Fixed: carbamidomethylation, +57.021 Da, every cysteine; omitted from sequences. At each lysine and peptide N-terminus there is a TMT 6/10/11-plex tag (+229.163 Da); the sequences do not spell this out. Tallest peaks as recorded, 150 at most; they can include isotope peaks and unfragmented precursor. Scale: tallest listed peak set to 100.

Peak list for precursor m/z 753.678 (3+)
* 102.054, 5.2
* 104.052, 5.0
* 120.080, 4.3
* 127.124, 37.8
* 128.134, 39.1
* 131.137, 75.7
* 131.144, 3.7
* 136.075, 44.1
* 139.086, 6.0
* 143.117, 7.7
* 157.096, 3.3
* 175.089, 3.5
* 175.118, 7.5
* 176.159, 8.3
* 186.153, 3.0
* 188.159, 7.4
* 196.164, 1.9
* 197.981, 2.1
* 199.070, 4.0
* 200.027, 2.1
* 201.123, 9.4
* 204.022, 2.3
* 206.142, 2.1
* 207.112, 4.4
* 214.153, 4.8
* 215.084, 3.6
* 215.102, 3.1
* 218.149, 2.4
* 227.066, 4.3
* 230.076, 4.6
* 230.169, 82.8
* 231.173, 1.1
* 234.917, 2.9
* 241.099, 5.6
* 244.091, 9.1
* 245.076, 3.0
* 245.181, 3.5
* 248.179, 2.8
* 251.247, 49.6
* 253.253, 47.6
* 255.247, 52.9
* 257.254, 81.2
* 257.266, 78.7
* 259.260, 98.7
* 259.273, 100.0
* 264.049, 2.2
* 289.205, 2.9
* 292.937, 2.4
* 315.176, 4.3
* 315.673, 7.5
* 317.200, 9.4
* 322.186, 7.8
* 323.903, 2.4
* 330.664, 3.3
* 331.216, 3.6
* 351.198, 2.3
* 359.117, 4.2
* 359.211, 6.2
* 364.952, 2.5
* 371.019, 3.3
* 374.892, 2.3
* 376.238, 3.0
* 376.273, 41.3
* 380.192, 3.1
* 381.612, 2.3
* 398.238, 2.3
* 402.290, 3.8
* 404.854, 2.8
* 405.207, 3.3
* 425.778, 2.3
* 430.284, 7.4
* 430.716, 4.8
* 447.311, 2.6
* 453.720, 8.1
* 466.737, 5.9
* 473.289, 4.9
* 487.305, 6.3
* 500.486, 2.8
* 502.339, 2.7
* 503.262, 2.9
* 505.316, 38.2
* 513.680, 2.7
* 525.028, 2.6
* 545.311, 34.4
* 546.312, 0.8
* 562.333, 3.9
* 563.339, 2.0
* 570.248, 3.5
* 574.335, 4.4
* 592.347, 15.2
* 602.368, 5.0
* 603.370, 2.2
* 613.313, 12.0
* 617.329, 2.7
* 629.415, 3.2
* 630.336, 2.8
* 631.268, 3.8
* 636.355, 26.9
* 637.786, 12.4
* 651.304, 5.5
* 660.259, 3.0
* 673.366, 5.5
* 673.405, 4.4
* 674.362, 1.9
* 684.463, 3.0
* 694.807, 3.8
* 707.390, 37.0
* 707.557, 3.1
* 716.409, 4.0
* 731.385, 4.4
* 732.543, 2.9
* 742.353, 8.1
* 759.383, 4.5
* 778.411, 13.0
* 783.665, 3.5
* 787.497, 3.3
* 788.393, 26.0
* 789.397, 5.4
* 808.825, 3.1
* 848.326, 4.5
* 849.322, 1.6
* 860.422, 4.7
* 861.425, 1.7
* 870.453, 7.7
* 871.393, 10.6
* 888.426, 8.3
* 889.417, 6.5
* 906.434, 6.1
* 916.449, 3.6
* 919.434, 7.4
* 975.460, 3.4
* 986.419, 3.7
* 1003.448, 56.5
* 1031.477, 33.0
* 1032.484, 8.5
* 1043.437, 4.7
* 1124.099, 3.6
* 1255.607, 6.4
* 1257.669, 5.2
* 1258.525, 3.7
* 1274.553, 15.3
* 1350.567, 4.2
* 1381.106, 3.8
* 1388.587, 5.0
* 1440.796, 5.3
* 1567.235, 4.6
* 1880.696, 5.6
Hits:
  ERDEEN[Deamidated]GVDNYAMEK as its M+1 isotope	90%
Mods: deamidation on N6; Chemical formula: C88[13C]8H150N22[15N]2O36S; Calculated mass: 2257.0574 Da; Share of listed intensity explained: 38%; Protein's organism: Mytilus galloprovincialis
Matched peaks:
- 376.273: y1+
- 505.316: y2+
- 636.355: y3+
- 707.390: y4+
- 870.453: y5+
- 1255.607: y9+
- 359.211: b1+
- 630.336: b3+
- 315.673: b3++
- 759.383: b4+
- 380.192: b4++
- 888.426: b5+
- 1003.448: b6+
- 1274.553: b9+
- 637.786: b9++
- 694.807: b10++
- 487.305: y2-H2O+
- 613.313: b3-NH3+
- 742.353: b4-NH3+
- 871.393: b5-NH3+
- 986.419: b6-NH3+
- 1043.437: b7-NH3+
- 331.216: a1+
- 731.385: a4+
- 860.422: a5+
- 975.460: a6+
- 102.054: imm E
- 104.052: imm M
- 136.075: imm Y
- 230.169: intact tag
- 127.124: tag reporter
- 128.134: tag reporter
- 131.137: tag reporter
- 131.144: tag reporter
- 231.173: intact tag 13C
- 861.425: a5+ 13C

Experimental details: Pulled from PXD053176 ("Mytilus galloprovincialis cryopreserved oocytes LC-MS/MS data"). The specimen is from Mytilus galloprovincialis. Sample conditions: material: oocytes; multiplexed conditions: seawater control, DMSO 1.5 M, ethylene glycol 1.5 M, each cryoprotectant with flash freezing or monitored slow freezing; fraction: 1. Enzyme: trypsin. Which instrument? LTQ Orbitrap Elite.